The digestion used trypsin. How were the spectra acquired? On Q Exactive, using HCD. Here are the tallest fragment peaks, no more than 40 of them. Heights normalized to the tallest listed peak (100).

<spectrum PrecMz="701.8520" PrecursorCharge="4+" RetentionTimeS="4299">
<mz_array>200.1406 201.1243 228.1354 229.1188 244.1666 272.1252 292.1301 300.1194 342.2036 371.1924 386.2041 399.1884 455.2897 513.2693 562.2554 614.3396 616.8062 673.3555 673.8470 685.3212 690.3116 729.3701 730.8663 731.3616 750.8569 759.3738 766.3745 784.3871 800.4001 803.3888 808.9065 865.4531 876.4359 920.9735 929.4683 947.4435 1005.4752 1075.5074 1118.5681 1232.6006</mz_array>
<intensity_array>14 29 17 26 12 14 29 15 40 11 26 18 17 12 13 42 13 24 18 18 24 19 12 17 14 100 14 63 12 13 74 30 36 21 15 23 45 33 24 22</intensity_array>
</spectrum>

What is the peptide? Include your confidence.
  LSGQPSDVYQIVGDLNLEFDSSHRK, 0.99

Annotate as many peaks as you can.
759.3738 -> y13(2+), 808.9065 -> y14(2+), 784.3871 -> b8, 1005.4752 -> y8, 614.3396 -> y5, 876.4359 -> y7, 1075.5074 -> b10, 865.4531 -> y15(2+), 201.1243 -> b2, 292.1301 -> internal-YQ, 386.2041 -> b4, 229.1188 -> internal-DL, 1118.5681 -> y9, 673.3555 -> y11(2+), 690.3116 -> internal-PSDVYQ, 947.4435 -> b9, 1232.6006 -> y10, 920.9735 -> y16-17(2+), 729.3701 -> y6, 685.3212 -> b7, 399.1884 -> internal-PSDV, 731.3616 -> y12(2+)+i, 228.1354 -> internal-LN, 300.1194 -> internal-PSD, 929.4683 -> y16(2+), 200.1406 -> internal-LN-28, 272.1252 -> internal-VGD, 766.3745 -> b8-18, 750.8569 -> y13-17(2+), 562.2554 -> internal-PSDVY, 616.8062 -> y10(2+), 800.4001 -> y14-17(2+), 730.8663 -> y12(2+)

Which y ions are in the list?
y5, y6, y7, y8, y9, y10, y11, y12, y13, y14, y15 and y16.

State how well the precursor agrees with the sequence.
Error in ppm: +0.4 (calculated m/z 701.8517).

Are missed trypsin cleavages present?
1 missed, following R24.